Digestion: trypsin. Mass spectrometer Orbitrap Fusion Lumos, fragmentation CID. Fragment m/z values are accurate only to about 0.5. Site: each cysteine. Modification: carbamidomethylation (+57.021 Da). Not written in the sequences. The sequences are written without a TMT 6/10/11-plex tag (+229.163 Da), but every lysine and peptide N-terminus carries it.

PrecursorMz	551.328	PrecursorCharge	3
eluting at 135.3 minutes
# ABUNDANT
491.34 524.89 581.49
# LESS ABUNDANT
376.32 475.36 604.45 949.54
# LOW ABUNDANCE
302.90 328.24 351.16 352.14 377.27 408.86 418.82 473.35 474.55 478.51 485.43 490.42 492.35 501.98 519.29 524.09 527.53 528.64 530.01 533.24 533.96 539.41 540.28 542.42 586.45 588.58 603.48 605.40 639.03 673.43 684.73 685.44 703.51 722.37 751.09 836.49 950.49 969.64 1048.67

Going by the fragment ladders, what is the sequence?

Neutral mass 1650.962 Da (precursor m/z 551.328, 3+).

y ladder from the C-terminus, baseline water + proton = 19.018:
y1 376.32: +357.30 = K(+229.16)
y2 491.34: +115.02 = D
y3 604.45: +113.11 = L/I
y4 703.51: +99.06 = V
From the last y ion to the intact peptide (MH+): 948.46 = a gap, not read here

b ladder, starting at 1.007 for a proton, read from the N-terminus:
b(n) 673.43: +672.42 = a gap, not read here
b(n) 836.49: +163.06 = Y
b(n) 949.54: +113.05 = L/I
b(n) 1048.67: +99.13 = V
Step from the final b ion to the whole peptide (MH+ - H2O): 585.29 = a gap, not read here

Together the steps give <gap 672.42>YLVLDK, with each open stretch written as its mass. I and L are not distinguished.

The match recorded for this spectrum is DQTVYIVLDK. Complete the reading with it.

672.42 Da is [+229.1629]-DQTV, whose residues add up to 672.365.
Total: 1650.960 Da calculated, 1650.962 Da from the precursor.

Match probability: 0.99
Fragment ions: 524.89 (b7++) | 581.49 (b8++) | 491.34 (y2) | 475.36 (b6++) | 604.45 (y3) | 376.32 (y1) | 949.54 (b6) | 703.51 (y4) | 836.49 (b5) | 639.03 (b9++) | 418.82 (b5++) | 490.42 (y6++) | 673.43 (b4) | 492.35 (y2 M+1) | 586.45 (y3-H2O) | 1048.67 (b7) | 605.40 (y3 M+1) | 950.49 (b6 M+1) | 377.27 (y1 M+1)